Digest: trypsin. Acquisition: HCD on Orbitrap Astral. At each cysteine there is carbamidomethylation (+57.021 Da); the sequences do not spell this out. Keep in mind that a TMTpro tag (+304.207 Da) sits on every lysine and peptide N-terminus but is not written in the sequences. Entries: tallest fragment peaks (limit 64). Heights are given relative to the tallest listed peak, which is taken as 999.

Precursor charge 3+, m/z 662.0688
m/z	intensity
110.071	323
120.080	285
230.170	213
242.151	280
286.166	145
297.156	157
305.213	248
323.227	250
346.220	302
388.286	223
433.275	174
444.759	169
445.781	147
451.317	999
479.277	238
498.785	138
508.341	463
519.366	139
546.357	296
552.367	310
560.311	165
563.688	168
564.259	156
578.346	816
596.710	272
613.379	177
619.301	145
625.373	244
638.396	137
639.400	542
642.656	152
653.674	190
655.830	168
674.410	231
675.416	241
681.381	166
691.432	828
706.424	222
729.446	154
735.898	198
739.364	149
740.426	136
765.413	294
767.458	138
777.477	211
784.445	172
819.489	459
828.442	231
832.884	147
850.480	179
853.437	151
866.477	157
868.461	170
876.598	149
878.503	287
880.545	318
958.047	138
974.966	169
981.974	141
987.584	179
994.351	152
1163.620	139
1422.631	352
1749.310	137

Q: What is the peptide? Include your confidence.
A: SSVLQVSVLQSTK
Est. probability: 99%

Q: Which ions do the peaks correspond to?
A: 451.317: y1, 691.432: b4, 578.346: b3, 639.400: y3, 819.489: b5, 880.545: y5, 552.367: y2, 305.213: tag ion, 479.277: b2, 987.584: b7-H2O, 767.458: y4

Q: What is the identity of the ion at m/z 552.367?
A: m/z 552.367 = y2; the last 2 residues (TK), charge 1+.

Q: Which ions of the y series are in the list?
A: y1, y2, y3, y4 and y5.

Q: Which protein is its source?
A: 2',5'-phosphodiesterase 12 (PDE12, Q6L8Q7), residues 432 to 444.